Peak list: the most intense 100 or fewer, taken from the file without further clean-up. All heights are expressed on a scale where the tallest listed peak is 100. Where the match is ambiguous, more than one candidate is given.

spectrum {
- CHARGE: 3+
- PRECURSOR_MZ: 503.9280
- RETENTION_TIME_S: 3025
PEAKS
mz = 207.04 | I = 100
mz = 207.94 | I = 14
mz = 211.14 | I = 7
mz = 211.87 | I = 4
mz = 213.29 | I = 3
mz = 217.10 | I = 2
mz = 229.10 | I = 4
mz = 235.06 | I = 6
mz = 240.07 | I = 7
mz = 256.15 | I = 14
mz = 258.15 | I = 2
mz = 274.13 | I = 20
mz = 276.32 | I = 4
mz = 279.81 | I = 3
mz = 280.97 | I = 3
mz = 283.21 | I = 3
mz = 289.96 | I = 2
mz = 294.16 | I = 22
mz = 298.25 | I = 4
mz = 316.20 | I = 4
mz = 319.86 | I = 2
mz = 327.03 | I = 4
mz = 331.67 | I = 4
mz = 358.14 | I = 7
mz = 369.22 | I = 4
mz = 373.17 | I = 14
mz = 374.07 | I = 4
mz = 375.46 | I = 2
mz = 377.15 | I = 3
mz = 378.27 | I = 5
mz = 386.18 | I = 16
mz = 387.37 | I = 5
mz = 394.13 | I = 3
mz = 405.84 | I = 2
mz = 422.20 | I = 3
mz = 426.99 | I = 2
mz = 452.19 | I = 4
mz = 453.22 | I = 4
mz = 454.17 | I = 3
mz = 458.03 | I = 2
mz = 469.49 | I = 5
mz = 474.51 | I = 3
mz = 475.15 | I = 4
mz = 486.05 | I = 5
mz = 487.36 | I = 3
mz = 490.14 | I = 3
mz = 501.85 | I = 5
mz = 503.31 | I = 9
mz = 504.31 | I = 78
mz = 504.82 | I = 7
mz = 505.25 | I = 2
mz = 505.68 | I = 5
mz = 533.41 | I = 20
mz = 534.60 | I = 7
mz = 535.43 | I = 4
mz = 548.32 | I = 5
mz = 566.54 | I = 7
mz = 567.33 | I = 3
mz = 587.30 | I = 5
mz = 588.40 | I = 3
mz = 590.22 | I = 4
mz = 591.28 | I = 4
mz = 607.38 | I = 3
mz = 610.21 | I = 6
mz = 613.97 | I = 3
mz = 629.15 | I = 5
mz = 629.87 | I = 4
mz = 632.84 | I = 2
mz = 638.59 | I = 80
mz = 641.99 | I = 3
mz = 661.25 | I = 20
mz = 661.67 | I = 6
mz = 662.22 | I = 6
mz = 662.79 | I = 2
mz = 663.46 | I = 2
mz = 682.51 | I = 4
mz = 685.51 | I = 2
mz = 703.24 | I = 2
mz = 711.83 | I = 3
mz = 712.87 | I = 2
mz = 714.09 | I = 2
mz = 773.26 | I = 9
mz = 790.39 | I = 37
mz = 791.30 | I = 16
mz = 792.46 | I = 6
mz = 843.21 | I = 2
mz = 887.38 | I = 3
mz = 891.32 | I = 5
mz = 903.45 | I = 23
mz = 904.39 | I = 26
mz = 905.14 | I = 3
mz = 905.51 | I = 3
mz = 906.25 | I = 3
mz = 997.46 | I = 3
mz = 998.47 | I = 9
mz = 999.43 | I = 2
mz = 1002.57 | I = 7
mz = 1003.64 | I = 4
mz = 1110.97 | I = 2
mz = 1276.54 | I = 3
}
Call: SFGSEVIEKFPNR (99%)
Molecular formula: C68H104N18O21; Theoretical neutral mass: 1508.7623 Da; Intensity explained: 45%; Bond coverage: 8 of 12; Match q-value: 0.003; Observed mass: 1508.762 Da; Specificity: one end was not made by the enzyme; Stretches of unproven order: G3-E5, P11-R13
Annotated peaks: 207.04 is a(2) | 638.59 is y(11)²⁺ | 790.39 is y(6) | 903.45 is y(7) | 661.25 is y(5) | 533.41 is y(4) | 274.13 is b(3)-H2O | 791.30 is y(6) M+1 | 386.18 is y(3) | 534.60 is y(4) M+1 | 1002.57 is y(8) | 235.06 is b(2) | 501.85 is y(8)²⁺ | 387.37 is y(3) M+1 | 452.19 is y(7)²⁺ | 1003.64 is y(8) M+1 | 490.14 is b(5)-H2O | 711.83 is y(12)²⁺ | 217.10 is b(2)-H2O

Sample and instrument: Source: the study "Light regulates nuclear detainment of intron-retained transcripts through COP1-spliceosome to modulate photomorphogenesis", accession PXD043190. Sample from Arabidopsis thaliana. The digestion used trypsin. Instrument: Orbitrap Fusion (fragmentation by HCD). Fragment m/z values are accurate only to about 0.5.